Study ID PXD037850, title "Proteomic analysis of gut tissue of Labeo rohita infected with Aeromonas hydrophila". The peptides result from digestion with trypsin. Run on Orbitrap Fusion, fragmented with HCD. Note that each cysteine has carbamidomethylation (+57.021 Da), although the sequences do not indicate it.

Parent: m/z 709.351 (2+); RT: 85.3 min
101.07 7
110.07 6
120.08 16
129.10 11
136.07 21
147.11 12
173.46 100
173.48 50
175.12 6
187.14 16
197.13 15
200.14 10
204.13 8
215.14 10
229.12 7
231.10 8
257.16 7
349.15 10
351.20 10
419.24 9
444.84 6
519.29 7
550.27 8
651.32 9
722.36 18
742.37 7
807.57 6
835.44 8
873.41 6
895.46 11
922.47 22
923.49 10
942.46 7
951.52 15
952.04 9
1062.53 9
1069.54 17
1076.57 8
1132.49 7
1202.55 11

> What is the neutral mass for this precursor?
Computed: 1416.687 Da. Method: (m/z − 1.00728) × 2.

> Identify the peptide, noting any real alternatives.
YGQFSLATMFPR [0.99]

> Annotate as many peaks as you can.
mz,ion
101.07,Q immonium
120.08,F immonium
136.07,Y immonium
175.12,y1
349.15,b3
419.24,y3
550.27,y4
651.32,y5
722.36,y6
835.44,y7
922.47,y8
1069.54,y9

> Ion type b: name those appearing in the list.
b3.